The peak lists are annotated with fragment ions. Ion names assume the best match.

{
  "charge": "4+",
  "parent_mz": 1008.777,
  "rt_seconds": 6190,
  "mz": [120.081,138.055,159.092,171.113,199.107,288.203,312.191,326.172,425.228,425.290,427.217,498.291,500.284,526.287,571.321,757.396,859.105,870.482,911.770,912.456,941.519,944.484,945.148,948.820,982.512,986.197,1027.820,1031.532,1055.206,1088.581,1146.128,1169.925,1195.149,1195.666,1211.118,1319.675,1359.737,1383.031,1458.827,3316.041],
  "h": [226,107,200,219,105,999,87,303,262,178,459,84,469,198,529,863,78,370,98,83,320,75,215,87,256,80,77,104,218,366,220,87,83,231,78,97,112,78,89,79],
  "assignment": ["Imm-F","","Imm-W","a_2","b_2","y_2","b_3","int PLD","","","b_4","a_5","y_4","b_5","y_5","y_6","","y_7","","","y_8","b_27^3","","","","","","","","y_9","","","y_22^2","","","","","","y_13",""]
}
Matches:
1. TPLDVGTESTWEVEVVAHIRPAADTGVLFALWAPDLR - 0.90
Modifications: none | Molecular formula: C184H283N47O55 | Theoretical neutral mass: 4031.0793 Da | Bond coverage: 14 of 36 | Residues the ladder does not order: T1-P2, G6-V15, V16-D24, T25-V27, P34-D35, L36-R37

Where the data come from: Species sampled: Homo sapiens. Sample details: method: LC-MS/MS Q Exactive. enzyme=trypsin. Fragmentation was carried out by HCD.